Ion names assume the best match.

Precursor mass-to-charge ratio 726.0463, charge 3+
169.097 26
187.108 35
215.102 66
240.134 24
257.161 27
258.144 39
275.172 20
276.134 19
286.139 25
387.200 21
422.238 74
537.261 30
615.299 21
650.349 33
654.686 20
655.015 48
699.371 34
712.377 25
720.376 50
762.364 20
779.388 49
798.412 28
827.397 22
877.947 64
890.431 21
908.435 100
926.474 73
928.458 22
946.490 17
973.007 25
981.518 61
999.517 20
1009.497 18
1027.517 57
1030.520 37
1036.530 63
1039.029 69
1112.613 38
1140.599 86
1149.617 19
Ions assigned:
187.11: a2
215.10: b2
257.16: y2-H2O
258.14: a3
275.17: y2
276.13: internal FQ
286.14: b3
422.24: y3
537.26: y4
650.35: y5
699.37: b12²⁺
720.38: prec-NH3³⁺
762.36: y6-NH3
779.39: y6
798.41: b7
877.95: b15²⁺
890.43: y7-H2O
908.44: y7
926.47: b8
973.01: y16-NH3²⁺
981.52: y16²⁺
999.52: a9
1009.50: b9-H2O
1027.52: b9
1030.52: y17-NH3²⁺
1036.53: y8
1039.03: y17²⁺
1140.60: b10
1149.62: y9
Match: VDAENRLQTLKEELDFQK, probability 99%
Molecular formula: C94H154N26O33
Calculated monoisotopic mass: 2175.1172 Da
Mass error: -0.0 ppm
Matched intensity: 82%
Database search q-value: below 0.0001
Species: Mus musculus
Precursor neutral mass: 2175.117 Da
Residues the ladder does not order: E4-L7, Q17-K18

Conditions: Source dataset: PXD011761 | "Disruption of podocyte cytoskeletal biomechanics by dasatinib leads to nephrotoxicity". Sampled organism(s): Mus musculus. Conditions of this sample: strain: conditionally immortalized mouse podocyte line; material: differentiated podocytes (cultured cells); treatment: dasatinib; dose: 2 µM; time: 1 h treatment; extract: phosphotyrosine immunoprecipitation, in-gel trypsin digest. The proteins were cleaved with trypsin. Data were collected on Q Exactive.